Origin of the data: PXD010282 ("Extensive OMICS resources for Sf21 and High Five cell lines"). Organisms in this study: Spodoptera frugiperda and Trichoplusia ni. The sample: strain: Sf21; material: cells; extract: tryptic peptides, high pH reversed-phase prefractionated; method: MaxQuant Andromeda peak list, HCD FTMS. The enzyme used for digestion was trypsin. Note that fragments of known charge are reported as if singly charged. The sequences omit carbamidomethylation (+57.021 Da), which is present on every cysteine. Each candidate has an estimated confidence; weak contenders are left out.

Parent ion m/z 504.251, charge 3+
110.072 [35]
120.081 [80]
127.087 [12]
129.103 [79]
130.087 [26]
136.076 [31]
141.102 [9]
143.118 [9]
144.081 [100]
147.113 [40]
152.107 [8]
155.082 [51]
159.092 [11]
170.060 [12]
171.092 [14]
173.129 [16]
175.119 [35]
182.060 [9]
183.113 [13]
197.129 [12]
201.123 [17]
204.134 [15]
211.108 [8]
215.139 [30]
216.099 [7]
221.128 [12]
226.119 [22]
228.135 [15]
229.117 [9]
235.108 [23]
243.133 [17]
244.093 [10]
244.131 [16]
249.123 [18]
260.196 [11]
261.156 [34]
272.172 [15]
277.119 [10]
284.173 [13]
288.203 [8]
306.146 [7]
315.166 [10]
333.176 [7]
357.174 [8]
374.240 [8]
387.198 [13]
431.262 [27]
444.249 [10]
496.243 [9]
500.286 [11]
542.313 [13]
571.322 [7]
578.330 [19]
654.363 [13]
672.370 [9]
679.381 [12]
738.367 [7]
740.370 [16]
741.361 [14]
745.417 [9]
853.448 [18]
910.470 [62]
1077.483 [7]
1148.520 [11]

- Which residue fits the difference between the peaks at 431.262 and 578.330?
  They sit 147.068 apart, and that matches phenylalanine (F) (residue mass 147.068).

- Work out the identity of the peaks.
  147.113 y1
261.156 y2
374.240 y3
431.262 y4
578.330 y5
679.381 y6
228.135 b2
357.174 b3
129.103 y1-H2O
130.087 y1-NH3
244.131 y2-NH3
211.108 b2-NH3
306.146 internal-TFG
120.081 F immonium

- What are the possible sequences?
  #1 LNEESTSATFGINK | secure, 99%

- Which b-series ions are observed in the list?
  b2 and b3.

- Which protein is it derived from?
  SFRICE_025813 (LOC118264679, A0A2H1W9H6, Spodoptera frugiperda), residues 74 to 87.

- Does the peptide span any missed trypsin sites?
  Missed sites: 0.

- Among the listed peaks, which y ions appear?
  y1, y2, y3, y4, y5 and y6.